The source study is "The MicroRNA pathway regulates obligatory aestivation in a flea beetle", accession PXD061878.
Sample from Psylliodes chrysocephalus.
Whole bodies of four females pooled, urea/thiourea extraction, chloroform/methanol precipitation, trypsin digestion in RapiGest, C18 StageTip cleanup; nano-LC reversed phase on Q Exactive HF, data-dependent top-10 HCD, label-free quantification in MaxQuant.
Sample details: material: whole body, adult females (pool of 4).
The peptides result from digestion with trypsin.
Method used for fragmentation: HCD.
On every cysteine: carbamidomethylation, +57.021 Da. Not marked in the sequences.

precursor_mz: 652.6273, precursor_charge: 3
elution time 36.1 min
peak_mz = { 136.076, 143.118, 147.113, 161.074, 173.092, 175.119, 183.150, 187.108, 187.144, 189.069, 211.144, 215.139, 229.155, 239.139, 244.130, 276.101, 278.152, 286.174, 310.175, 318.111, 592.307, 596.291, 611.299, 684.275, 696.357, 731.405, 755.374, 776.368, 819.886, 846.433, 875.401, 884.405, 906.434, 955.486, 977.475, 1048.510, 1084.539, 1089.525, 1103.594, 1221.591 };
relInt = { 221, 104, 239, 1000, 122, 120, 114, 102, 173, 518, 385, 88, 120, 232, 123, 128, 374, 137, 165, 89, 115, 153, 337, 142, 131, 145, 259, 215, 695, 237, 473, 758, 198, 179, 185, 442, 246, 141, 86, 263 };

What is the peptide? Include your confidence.
1) GMESCGIHETVYNSIMK (firm, 99%)

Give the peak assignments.
a(2) = 161.074 | y(15)++ = 884.405 | y(14)++ = 819.886 | b(2) = 189.069 | y(15)-H2O++ = 875.401 | y(2) = 278.152 | y(10)++ = 611.299 | y(10) = 1221.591 | y(6) = 755.374 | y(9) = 1084.539 | y(1) = 147.113 | imm Y = 136.076 | y(13)++ = 776.368 | y(8) = 955.486 | y(12)++ = 696.357 | y(5) = 592.307 | b(3) = 318.111

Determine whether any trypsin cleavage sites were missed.
No missed cleavages.

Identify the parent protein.
Actin (PSYICH_LOCUS13795, A0A9P0D3M3), residues 269 to 285; it is shared, with other genes numbering 1.

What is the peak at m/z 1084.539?
m/z 1084.539 is assigned as y(9), that is, the last 9 residues (ETVYNSIMK), charge 1+.

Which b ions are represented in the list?
b2 and b3.